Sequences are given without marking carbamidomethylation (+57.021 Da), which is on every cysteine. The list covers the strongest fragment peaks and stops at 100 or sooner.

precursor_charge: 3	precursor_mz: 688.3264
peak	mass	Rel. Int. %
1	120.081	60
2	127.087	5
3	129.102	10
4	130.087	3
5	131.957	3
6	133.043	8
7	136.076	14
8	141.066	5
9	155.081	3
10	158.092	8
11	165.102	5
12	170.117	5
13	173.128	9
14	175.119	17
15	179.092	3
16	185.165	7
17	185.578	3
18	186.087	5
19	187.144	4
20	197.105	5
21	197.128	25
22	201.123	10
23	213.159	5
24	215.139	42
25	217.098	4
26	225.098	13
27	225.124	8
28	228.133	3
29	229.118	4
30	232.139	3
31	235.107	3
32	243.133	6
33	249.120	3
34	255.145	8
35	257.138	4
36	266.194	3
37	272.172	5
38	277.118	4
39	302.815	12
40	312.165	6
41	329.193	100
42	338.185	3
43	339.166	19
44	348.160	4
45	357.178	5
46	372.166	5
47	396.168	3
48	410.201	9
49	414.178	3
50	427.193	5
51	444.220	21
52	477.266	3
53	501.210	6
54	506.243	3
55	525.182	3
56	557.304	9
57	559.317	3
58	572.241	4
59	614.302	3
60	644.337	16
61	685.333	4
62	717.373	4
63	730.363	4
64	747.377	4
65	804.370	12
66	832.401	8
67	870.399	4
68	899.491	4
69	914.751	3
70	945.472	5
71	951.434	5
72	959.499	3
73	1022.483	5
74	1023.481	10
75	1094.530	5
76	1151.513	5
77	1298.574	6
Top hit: ELNALSHFEAFCSLN(+0.98)GPR (0.99)
Modifications: deamidation on N15
Chemical formula: C90H135N25O29S
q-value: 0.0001
Organism: Proteus mirabilis
Precursor neutral mass: 2061.957 Da
Residues the ladder does not order: E1-L2, A4-H7
Fragment annotation: 120.081 (F immonium) | 127.087 (int GP-28) | 133.043 (C(cam) immonium) | 155.081 (int GP) | 158.092 (y(1)-17) | 165.102 (y(3)(2+)) | 173.128 (int LS-28) | 175.119 (y(1)) | 186.087 (int NA) | 201.123 (int LS) | 215.139 (a(2)) | 225.098 (int SH) | 225.124 (b(2)-18) | 228.133 (int LN) | 229.118 (int LN(+0.98)) | 243.133 (b(2)) | 255.145 (y(2)-17) | 272.172 (y(2)) | 277.118 (int FE) | 312.165 (y(3)-17) | 329.193 (y(3)) | 338.185 (int LSH) | 339.166 (b(3)-18) | 357.178 (b(3)) | 372.166 (int SHF) | 396.168 (int HFE-18) | 410.201 (b(4)-18) | 414.178 (int HFE) | 427.193 (y(4)-17) | 444.220 (y(4)) | 501.210 (int SHFE) | 557.304 (y(5)) | 644.337 (y(6)) | 747.377 (b(7)-18) | 804.370 (y(7)) | 951.434 (y(8)) | 1022.483 (y(9)) | 1023.481 (b(9)-18) | 1094.530 (b(10)-18) | 1151.513 (y(10)) | 1298.574 (y(11))

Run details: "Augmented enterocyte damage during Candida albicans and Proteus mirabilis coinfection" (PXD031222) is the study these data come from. Species listed for the study: Candida albicans and Proteus mirabilis HI4320. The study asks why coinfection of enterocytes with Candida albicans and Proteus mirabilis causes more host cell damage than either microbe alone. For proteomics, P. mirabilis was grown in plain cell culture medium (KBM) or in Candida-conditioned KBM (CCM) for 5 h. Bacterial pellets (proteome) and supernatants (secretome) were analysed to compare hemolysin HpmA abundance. Sample details: strain: HI4320; medium: KBM cell culture medium; treatment: none (unconditioned medium); time: 5 h. Peptides were produced with trypsin as the protease. Data were collected on Q Exactive HF.